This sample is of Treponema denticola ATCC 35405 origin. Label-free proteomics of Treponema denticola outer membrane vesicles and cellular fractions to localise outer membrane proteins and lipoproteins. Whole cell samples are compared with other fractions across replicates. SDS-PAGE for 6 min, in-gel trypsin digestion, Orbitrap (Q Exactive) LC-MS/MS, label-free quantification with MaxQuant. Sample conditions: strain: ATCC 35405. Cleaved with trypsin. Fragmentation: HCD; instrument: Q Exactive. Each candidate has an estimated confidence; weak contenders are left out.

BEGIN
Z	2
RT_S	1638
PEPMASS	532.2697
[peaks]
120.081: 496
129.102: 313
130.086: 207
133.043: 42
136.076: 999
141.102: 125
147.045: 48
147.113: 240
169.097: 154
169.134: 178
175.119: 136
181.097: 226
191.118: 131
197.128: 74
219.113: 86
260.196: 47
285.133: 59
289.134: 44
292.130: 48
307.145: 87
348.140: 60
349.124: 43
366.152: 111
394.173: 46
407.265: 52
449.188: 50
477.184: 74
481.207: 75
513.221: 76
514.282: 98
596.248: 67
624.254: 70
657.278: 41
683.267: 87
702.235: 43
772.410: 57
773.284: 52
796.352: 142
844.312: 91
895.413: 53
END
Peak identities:
mz,ion
147.11,y1 +K
260.20,y2 +I
407.27,y3 +F
772.41,y6 +NNH
292.13,b2 +YQ
657.28,b5 +NNH
129.10,y1-H2O
130.09,y1-NH3
285.13,HF internal
366.15,NNH internal
513.22,NNHF internal
120.08,Imm-F
136.08,Imm-Y
Peptide matches:
* YQNNHFIK 0.98
Theoretical neutral mass: 1062.5247 Da; Precursor mass error: +0.2 ppm; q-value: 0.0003